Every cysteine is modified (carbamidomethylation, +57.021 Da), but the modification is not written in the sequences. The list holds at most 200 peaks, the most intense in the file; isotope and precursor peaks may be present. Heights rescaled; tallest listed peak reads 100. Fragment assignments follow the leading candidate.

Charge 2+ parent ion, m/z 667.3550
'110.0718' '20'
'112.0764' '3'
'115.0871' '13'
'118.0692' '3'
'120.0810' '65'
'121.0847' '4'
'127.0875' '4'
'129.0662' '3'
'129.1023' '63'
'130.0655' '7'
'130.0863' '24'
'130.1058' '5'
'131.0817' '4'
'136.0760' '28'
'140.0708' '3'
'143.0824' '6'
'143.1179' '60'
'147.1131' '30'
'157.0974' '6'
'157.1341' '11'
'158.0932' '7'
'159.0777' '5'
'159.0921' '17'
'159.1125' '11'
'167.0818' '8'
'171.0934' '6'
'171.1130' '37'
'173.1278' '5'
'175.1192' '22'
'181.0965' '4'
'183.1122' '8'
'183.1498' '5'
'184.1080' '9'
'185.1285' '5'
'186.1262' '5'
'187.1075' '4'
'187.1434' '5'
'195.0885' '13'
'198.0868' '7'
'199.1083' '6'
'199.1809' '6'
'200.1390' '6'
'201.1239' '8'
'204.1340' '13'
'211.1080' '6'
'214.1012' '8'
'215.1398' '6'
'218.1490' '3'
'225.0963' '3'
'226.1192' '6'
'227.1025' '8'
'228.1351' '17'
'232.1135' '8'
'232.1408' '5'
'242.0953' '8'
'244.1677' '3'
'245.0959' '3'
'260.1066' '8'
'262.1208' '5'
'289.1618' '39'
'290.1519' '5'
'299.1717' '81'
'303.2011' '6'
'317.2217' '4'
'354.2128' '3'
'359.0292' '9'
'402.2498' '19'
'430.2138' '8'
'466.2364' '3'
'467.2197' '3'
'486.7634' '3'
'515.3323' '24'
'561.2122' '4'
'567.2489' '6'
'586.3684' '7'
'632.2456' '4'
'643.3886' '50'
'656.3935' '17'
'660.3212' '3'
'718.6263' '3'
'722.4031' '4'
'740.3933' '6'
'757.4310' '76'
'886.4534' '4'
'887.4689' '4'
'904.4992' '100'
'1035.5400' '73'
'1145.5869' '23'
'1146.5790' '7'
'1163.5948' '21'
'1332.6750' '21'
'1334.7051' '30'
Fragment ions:
120.0810: Imm-F
121.0847: Imm-F 13C
129.0662: internal GA
143.1179: a2
157.1341: internal AL-CO
158.0932: y1-NH3
171.1130: b2
175.1192: y1
185.1285: internal AL
200.1390: internal VQ-CO
228.1351: internal VQ
232.1135: internal QM-CO
232.1408: y2
260.1066: internal QM
262.1208: internal FN
289.1618: y3
299.1717: b3
402.2498: y4
430.2138: b4
515.3323: y5
586.3684: y6
643.3886: y7
757.4310: y8
887.4689: y9-NH3
904.4992: y9
1035.5400: y10
1163.5948: y11
Likeliest peptide: AVQMFNGALLGGR - firm
Chemical formula: C58H96N18O16S | Intensity explained: 57% | Bond coverage: 11 of 12 | Protein: RRM domain-containing protein (LOC100839550, I1H3N2) | Species: Brachypodium distachyon | Residues the ladder does not order: A1-V2

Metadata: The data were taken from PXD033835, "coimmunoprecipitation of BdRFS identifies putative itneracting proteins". Sample from Brachypodium distachyon. The sample: material: leaf; health: healthy; extract: co-immunoprecipitation eluate, in-gel trypsin digest. The digesting enzyme was trypsin. For these measurements the instrument was Q Exactive HF. These are deconvoluted peaks, so an ion of higher charge, the precursor included, can appear at its 1+ m/z.